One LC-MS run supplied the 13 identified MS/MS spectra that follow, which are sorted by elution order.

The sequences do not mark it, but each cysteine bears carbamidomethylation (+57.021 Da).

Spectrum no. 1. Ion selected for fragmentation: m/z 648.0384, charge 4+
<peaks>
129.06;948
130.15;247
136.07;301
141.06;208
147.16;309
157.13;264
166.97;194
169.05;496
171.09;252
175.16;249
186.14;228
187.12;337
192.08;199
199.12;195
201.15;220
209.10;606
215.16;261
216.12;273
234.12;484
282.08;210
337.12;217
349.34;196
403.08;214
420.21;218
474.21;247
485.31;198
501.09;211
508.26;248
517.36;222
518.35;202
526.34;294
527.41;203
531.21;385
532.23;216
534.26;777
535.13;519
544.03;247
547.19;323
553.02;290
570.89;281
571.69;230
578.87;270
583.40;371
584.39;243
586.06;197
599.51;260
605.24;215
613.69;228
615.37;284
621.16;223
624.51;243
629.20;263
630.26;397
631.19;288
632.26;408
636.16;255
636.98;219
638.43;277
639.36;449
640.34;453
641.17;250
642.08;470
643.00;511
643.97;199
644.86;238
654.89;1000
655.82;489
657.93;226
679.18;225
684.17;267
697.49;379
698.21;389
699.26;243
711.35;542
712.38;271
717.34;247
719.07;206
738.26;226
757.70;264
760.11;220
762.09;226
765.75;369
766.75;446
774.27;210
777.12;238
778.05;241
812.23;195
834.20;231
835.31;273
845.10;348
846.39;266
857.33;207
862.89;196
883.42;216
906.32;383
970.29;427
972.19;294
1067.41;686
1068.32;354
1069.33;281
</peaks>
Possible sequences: {"AHNDDMCKPAPAITPSANDYADSK": "almost certain, 99%"}
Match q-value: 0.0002; Species: Drosophila melanogaster
What each peak is:
- 129.06: y1-H2O
- 136.07: immonium Y
- 147.16: y1
- 209.10: b2
- 216.12: y2-H2O
- 234.12: y2
- 420.21: y4
- 534.26: y10²⁺
- 570.89: b10²⁺
- 583.40: y5
- 654.89: b12²⁺
- 684.17: b6
- 698.21: y6
- 711.35: b13²⁺
- 762.09: b14²⁺
- 812.23: y7
- 883.42: y8
- 970.29: y9
- 1067.41: y10
- 1068.32: y10 M+1

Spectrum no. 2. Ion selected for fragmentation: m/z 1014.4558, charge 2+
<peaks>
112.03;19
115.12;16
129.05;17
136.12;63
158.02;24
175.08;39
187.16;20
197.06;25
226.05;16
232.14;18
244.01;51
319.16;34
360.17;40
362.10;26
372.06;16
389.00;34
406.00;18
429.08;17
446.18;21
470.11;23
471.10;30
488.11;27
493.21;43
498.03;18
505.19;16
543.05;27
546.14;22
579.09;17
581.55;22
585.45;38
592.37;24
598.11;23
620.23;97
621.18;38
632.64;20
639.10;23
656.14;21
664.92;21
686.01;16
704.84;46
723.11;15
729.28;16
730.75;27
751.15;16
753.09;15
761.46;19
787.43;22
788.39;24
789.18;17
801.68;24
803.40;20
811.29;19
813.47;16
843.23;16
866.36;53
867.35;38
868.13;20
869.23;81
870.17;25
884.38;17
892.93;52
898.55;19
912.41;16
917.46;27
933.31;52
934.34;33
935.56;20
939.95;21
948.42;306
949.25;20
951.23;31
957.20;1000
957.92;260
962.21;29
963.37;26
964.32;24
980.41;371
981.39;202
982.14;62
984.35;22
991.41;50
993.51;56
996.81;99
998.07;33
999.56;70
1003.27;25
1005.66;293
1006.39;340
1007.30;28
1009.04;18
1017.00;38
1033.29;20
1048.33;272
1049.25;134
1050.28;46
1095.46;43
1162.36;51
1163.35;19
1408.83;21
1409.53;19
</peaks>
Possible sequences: {"DQYGRPSEDNPLYSSSGR": "almost certain, 99%"}
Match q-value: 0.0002; Species: Drosophila melanogaster
What each peak is:
- 136.12: immonium Y
- 158.02: y1-NH3
- 175.08: y1
- 244.01: b2
- 319.16: y3
- 446.18: b4-H2O
- 493.21: y5
- 620.23: b5
- 621.18: b5 M+1
- 704.84: y13²⁺
- 866.36: y8
- 867.35: y8 M+1
- 892.93: y16²⁺
- 933.31: b8
- 934.34: b8 M+1
- 957.20: y17²⁺
- 980.41: y9
- 981.39: y9 M+1
- 1005.66: precursor-H2O²⁺
- 1006.39: precursor-NH3²⁺
- 1048.33: b9
- 1049.25: b9 M+1
- 1095.46: y10
- 1162.36: b10
- 1163.35: b10 M+1

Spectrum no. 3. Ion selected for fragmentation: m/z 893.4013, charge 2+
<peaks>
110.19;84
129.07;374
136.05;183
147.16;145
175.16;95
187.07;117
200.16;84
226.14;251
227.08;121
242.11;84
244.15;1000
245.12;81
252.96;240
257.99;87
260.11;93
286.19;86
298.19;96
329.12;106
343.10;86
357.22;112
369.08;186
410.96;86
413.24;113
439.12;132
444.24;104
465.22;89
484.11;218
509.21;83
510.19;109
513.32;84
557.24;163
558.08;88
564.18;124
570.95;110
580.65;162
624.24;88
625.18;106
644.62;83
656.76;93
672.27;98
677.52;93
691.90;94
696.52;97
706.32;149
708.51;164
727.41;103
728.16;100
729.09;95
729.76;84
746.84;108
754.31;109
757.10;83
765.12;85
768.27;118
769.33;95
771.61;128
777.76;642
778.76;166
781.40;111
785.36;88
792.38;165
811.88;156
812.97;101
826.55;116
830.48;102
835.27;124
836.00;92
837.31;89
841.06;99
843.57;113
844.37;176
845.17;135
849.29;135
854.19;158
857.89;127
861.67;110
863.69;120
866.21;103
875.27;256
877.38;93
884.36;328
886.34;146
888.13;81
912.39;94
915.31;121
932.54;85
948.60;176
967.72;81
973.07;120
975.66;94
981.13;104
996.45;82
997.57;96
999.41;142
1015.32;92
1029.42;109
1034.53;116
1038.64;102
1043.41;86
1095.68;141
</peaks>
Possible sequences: {"ACHDSGEELDDISLPK": "almost certain, 99%"}
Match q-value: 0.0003; Species: Drosophila melanogaster
What each peak is:
- 110.19: immonium H
- 129.07: y1-H2O
- 147.16: y1
- 226.14: y2-H2O
- 244.15: y2
- 357.22: y3
- 369.08: b3
- 444.24: y4
- 484.11: b4
- 777.76: y14²⁺
- 884.36: precursor-H2O²⁺
- 886.34: b8
- 999.41: b9

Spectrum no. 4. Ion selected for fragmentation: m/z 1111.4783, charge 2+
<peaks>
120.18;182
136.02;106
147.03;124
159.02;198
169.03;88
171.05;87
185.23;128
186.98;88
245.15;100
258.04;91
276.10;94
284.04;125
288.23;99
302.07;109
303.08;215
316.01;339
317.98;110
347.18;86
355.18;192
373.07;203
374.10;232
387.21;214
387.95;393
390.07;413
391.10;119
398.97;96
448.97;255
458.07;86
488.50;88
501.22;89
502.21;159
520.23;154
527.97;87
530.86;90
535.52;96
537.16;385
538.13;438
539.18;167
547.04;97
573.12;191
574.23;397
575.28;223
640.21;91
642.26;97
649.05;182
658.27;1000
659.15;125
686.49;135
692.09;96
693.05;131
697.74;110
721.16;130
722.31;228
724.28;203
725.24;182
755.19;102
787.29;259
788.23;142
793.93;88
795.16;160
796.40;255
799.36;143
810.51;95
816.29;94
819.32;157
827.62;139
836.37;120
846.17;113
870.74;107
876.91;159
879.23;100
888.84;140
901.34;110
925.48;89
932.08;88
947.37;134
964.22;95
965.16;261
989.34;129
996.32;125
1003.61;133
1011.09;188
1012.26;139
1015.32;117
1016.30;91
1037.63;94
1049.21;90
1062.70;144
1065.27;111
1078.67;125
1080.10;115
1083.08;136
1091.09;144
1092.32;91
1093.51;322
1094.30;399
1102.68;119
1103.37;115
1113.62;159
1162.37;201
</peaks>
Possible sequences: {"EGDVTSNNDQFDLEPEEQR": "almost certain, 99%"}
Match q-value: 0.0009
What each peak is:
- 120.18: immonium F
- 159.02: a2
- 169.03: b2-H2O
- 186.98: b2
- 284.04: b3-H2O
- 302.07: b3
- 303.08: y2
- 373.07: a4
- 502.21: b5
- 658.27: y5
- 659.15: y5 M+1
- 787.29: y6
- 788.23: y6 M+1
- 799.36: b8-H2O
- 1015.32: y8
- 1016.30: y8 M+1
- 1102.68: precursor-H2O²⁺
- 1162.37: y9

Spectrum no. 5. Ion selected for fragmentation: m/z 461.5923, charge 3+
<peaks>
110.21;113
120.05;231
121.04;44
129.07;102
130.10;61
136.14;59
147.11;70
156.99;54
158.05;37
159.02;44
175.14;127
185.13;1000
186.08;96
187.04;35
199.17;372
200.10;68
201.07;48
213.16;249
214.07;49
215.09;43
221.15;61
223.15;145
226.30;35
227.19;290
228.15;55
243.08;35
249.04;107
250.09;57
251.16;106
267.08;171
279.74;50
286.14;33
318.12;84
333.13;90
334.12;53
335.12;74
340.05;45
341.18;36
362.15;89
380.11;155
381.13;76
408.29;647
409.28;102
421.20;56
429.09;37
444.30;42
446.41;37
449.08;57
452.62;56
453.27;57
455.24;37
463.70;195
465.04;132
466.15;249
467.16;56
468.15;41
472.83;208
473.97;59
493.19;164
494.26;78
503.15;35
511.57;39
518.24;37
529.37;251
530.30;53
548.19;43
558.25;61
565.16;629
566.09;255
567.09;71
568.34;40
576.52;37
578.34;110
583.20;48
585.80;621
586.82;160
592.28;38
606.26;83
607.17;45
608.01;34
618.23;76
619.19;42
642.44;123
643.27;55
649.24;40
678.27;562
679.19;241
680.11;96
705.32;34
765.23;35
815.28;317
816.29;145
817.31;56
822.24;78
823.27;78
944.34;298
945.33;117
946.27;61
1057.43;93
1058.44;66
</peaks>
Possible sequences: {"VILLEHIVMCR": "almost certain, 99%"}
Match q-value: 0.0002; Species: Drosophila melanogaster
What each peak is:
- 175.14: y1
- 185.13: a2
- 213.16: b2
- 318.12: y2-NH3
- 335.12: y2
- 408.29: y6²⁺
- 449.08: y3-NH3
- 463.70: y7-H2O²⁺
- 466.15: y3
- 467.16: y3 M+1
- 472.83: y7²⁺
- 529.37: y8²⁺
- 548.19: y4-NH3
- 565.16: y4
- 566.09: y4 M+1
- 585.80: y9²⁺
- 642.44: y10²⁺
- 678.27: y5
- 679.19: y5 M+1
- 705.32: b6
- 815.28: y6
- 816.29: y6 M+1
- 944.34: y7
- 945.33: y7 M+1
- 1057.43: y8
- 1058.44: y8 M+1

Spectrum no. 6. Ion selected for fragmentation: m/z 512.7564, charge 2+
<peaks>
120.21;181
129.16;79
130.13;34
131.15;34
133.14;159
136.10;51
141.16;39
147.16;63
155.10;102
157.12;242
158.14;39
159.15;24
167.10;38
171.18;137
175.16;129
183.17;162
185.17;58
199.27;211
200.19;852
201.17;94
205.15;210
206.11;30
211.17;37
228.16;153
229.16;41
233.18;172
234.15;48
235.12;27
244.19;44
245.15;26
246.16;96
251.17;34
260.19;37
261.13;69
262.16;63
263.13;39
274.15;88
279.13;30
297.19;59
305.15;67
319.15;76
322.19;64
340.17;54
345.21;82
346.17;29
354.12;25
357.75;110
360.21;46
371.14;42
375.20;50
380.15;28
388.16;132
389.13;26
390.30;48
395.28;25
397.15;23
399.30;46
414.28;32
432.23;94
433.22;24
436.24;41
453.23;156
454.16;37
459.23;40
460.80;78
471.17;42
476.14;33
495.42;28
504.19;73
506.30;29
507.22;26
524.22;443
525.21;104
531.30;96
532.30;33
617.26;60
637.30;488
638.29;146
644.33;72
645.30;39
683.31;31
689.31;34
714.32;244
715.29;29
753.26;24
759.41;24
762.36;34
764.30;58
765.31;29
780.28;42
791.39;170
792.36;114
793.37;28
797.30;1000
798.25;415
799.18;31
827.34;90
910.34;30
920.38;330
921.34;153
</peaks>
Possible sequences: {"NLCLAMFR": "almost certain, 99%"}
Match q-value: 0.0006; Species: Drosophila melanogaster
What each peak is:
- 120.21: immonium F
- 157.12: y1-H2O
- 175.16: y1
- 200.19: a2
- 211.17: b2-NH3
- 228.16: b2
- 305.15: y2-NH3
- 322.19: y2
- 360.21: a3
- 371.14: b3-NH3
- 388.16: b3
- 389.13: b3 M+1
- 436.24: y3-NH3
- 453.23: y3
- 454.16: y3 M+1
- 524.22: y4
- 525.21: y4 M+1
- 637.30: y5
- 638.29: y5 M+1
- 797.30: y6
- 798.25: y6 M+1

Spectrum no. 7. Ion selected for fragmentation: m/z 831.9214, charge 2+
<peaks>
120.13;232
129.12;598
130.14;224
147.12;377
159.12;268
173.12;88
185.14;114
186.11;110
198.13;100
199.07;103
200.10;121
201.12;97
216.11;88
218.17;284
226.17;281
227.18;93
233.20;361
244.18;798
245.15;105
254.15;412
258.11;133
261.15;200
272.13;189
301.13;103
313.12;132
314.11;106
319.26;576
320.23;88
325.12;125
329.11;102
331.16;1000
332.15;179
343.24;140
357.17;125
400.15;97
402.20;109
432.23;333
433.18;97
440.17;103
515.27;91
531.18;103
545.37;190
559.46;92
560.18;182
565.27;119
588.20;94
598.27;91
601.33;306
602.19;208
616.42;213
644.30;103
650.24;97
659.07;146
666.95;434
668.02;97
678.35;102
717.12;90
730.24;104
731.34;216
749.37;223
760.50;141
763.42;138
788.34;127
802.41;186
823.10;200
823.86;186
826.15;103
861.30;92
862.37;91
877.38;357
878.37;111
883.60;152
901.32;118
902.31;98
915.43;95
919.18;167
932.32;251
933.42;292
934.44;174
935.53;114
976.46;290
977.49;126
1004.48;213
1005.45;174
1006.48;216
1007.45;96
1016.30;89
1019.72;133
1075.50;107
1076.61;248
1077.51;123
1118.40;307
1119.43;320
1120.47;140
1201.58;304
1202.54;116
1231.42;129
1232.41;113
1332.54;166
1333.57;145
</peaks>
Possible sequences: {"KSDPCAAMAWIITAK": "almost certain, 99%"}
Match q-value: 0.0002; Species: Drosophila melanogaster
What each peak is:
- 129.12: y1-H2O
- 147.12: y1
- 159.12: immonium W
- 198.13: b2-H2O
- 199.07: b2-NH3
- 200.10: y2-H2O
- 216.11: b2
- 218.17: y2
- 301.13: y3-H2O
- 313.12: b3-H2O
- 319.26: y3
- 331.16: b3
- 400.15: a4
- 432.23: y4
- 433.18: y4 M+1
- 545.37: y5
- 560.18: a5
- 588.20: b5
- 659.07: b6
- 666.95: y12²⁺
- 730.24: b7
- 731.34: y6
- 802.41: y7
- 823.10: precursor-H2O²⁺
- 861.30: b8
- 915.43: y8-H2O or b9-NH3
- 932.32: b9
- 933.42: y8
- 934.44: y8 M+1
- 1004.48: y9
- 1005.45: y9 M+1
- 1075.50: y10
- 1118.40: b10
- 1231.42: b11
- 1232.41: b11 M+1
- 1332.54: y12
- 1333.57: y12 M+1

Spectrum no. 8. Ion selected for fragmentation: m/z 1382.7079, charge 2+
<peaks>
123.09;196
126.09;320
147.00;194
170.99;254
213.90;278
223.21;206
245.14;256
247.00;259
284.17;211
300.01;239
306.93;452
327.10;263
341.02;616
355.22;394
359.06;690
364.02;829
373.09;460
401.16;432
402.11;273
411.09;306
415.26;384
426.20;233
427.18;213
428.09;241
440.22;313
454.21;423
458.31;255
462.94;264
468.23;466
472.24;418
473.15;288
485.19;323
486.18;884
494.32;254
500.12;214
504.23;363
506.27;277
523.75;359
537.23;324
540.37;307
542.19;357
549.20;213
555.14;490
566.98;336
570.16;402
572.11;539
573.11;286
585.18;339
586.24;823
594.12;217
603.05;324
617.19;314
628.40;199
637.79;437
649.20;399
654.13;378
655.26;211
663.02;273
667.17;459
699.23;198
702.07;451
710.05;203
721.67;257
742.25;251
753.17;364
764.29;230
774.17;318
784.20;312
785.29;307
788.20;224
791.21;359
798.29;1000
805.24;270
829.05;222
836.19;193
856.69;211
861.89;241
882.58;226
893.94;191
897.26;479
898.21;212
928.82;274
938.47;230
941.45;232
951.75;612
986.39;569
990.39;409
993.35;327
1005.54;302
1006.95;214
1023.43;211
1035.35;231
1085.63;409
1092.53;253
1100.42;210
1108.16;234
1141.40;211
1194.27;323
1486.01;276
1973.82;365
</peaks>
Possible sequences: {"LISTAVSGSVAPLLSSAGTWM(ox)QQVGCK": "highly likely, 90%"}
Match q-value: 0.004; Species: Drosophila melanogaster
What each peak is:
- 147.00: y1
- 306.93: y2
- 364.02: y3
- 415.26: b4
- 458.31: a5
- 462.94: y4
- 468.23: b5-H2O
- 486.18: b5
- 585.18: b6
- 788.20: a9
- 798.29: b9-H2O
- 986.39: b11
- 1035.35: y8-NH3

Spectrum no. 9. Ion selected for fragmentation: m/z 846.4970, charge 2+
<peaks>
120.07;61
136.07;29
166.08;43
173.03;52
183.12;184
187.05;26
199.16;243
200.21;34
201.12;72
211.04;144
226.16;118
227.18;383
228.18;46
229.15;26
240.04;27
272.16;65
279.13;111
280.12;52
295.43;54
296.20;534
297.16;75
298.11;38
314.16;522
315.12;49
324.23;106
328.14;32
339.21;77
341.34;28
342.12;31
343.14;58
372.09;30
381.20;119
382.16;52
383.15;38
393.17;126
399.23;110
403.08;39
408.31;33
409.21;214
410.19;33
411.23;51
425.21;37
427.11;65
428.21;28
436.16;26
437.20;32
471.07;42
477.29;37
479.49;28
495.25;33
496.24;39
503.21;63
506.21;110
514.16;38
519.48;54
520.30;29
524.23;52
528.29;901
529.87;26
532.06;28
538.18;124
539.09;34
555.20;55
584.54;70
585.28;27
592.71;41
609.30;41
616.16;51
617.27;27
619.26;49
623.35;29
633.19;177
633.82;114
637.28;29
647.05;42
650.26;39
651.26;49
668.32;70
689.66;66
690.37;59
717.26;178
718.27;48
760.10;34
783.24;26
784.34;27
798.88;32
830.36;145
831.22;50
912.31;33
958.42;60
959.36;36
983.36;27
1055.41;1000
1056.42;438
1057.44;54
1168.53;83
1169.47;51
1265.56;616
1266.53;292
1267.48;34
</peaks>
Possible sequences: {"LLSLPLPQITLCAPR": "almost certain, 99%"}
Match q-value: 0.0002
What each peak is:
- 199.16: a2
- 227.18: b2
- 272.16: y2
- 296.20: b3-H2O
- 314.16: b3
- 343.14: y3
- 399.23: a4
- 409.21: b4-H2O
- 427.11: b4
- 496.24: a5
- 503.21: y4
- 506.21: b5-H2O
- 524.23: b5
- 528.29: y9²⁺
- 609.30: a6
- 616.16: y5
- 617.27: y5 M+1
- 619.26: b6-H2O
- 633.19: y11²⁺
- 637.28: b6
- 717.26: y6
- 718.27: y6 M+1
- 830.36: y7
- 831.22: y7 M+1
- 1055.41: y9
- 1056.42: y9 M+1
- 1168.53: y10
- 1169.47: y10 M+1
- 1265.56: y11
- 1266.53: y11 M+1

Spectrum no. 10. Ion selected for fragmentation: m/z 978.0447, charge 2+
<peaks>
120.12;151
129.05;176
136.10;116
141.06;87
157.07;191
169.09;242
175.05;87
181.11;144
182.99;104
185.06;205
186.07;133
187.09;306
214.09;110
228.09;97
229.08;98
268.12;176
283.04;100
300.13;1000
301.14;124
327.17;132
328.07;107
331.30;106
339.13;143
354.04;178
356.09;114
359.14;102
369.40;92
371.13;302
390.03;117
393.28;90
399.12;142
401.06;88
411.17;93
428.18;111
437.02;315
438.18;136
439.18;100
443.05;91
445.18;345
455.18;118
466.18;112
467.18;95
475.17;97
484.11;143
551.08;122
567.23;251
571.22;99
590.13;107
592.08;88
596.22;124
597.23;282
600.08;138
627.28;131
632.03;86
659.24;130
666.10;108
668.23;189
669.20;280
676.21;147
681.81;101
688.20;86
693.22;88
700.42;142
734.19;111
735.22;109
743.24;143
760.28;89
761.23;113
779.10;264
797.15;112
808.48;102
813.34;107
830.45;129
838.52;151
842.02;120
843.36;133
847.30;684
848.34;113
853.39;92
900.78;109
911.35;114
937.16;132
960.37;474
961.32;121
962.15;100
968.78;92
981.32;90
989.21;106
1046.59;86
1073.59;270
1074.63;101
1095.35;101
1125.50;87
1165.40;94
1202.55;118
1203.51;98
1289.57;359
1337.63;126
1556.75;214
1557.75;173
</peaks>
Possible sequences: {"ALDVPAVSEIISTTIGVNR": "almost certain, 99%"}
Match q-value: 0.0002
What each peak is:
- 157.07: a2 or y1-H2O
- 175.05: y1
- 185.06: b2
- 300.13: b3
- 371.13: a4 or y3-NH3
- 399.12: b4
- 428.18: y4-NH3
- 445.18: y4
- 567.23: b6
- 659.24: y6
- 760.28: y7
- 779.10: y15²⁺
- 847.30: y8
- 848.34: y8 M+1
- 960.37: y9
- 961.32: y9 M+1
- 1073.59: y10
- 1074.63: y10 M+1
- 1202.55: y11
- 1203.51: y11 M+1
- 1289.57: y12
- 1556.75: y15
- 1557.75: y15 M+1

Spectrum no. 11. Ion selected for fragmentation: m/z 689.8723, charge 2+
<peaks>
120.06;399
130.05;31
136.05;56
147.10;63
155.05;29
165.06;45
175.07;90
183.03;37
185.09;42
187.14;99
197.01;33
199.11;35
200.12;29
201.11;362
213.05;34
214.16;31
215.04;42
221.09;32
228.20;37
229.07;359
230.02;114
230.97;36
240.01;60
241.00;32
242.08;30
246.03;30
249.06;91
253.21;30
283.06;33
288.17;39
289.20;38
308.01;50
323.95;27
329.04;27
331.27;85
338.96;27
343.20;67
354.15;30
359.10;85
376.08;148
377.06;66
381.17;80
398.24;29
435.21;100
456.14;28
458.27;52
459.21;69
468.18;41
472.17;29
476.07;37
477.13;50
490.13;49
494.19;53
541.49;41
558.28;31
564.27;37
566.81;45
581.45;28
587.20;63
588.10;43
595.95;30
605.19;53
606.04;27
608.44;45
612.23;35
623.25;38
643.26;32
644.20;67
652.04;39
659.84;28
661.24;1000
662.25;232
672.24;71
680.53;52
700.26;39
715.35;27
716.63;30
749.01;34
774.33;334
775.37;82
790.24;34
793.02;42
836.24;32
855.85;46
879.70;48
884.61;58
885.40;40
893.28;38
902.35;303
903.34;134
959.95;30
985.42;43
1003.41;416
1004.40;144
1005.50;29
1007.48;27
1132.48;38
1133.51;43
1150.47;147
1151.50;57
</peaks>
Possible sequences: {"DLFTQLPEFLR": "almost certain, 99%"}
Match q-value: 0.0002; Species: Drosophila melanogaster
What each peak is:
- 120.06: immonium F
- 175.07: y1
- 201.11: a2
- 229.07: b2
- 288.17: y2
- 331.27: y5²⁺
- 359.10: b3-NH3
- 376.08: b3
- 435.21: y3
- 459.21: b4-H2O
- 477.13: b4
- 564.27: y4
- 587.20: b5-H2O
- 605.19: b5
- 606.04: b5 M+1
- 643.26: y5-H2O
- 644.20: y5-NH3
- 661.24: y5
- 662.25: y5 M+1
- 700.26: b6-H2O
- 774.33: y6
- 775.37: y6 M+1
- 902.35: y7
- 903.34: y7 M+1
- 985.42: y8-H2O
- 1003.41: y8
- 1004.40: y8 M+1
- 1132.48: y9-H2O
- 1133.51: y9-NH3
- 1150.47: y9
- 1151.50: y9 M+1

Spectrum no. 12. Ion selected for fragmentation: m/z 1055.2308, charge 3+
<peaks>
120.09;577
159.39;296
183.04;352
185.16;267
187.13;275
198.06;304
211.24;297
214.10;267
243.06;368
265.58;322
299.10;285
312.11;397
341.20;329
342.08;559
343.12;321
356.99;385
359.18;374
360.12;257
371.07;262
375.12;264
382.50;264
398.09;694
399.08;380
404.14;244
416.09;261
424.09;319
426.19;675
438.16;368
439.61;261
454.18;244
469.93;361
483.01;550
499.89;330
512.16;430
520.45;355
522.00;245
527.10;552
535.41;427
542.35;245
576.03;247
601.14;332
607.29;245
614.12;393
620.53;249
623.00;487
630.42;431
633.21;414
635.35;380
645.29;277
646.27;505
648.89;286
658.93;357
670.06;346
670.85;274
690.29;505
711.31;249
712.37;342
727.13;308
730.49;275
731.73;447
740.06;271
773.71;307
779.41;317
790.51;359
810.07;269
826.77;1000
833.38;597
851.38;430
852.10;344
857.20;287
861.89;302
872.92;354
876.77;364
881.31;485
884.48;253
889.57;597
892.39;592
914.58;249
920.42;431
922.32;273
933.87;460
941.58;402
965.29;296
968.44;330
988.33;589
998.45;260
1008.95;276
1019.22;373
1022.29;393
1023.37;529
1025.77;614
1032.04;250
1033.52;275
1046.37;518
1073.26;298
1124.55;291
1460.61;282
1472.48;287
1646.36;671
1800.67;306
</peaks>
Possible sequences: {"VDIAQLAGTVANPIPSVNLPSWSPQVNFTK": "highly likely, 90%"}
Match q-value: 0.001; Species: Drosophila melanogaster
What each peak is:
- 120.09: immonium F
- 187.13: a2
- 527.10: b5
- 711.31: b7
- 833.38: y7
- 881.31: b18²⁺
- 920.42: y8
- 968.44: b10
- 1460.61: b15

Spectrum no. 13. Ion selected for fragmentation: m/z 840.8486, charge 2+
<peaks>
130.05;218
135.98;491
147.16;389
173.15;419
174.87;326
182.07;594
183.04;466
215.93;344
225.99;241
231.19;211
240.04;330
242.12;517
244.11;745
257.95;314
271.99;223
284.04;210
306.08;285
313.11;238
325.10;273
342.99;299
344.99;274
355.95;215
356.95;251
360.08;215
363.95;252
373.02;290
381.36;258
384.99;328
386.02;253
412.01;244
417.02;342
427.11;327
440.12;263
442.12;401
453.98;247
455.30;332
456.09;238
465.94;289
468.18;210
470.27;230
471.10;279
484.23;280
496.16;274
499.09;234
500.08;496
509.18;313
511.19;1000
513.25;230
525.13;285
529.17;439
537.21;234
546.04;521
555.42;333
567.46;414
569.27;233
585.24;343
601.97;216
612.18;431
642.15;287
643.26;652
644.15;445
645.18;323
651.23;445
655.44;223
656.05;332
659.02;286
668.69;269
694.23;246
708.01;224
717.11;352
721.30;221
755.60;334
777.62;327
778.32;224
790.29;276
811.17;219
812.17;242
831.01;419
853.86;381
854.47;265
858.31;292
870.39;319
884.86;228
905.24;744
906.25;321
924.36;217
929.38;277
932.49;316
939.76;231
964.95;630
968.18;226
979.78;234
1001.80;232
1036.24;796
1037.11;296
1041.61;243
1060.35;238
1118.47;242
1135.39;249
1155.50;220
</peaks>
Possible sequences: {"(ac)-MDQEVMDFFDFSK": "highly likely, 90%"}
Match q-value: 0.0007
What each peak is:
- 130.05: y1-NH3
- 147.16: y1
- 417.02: b3
- 496.16: y4
- 546.04: b4
- 643.26: y5
- 790.29: y6
- 905.24: y7
- 906.25: y7 M+1
- 1036.24: y8
- 1037.11: y8 M+1
- 1135.39: y9

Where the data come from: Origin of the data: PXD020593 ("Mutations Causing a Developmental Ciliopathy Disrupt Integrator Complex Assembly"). The study's record names Drosophila melanogaster and Homo sapiens. Protease: trypsin. Spectrometer: Orbitrap Fusion. The fragment scans are low resolution (about ±0.5 m/z).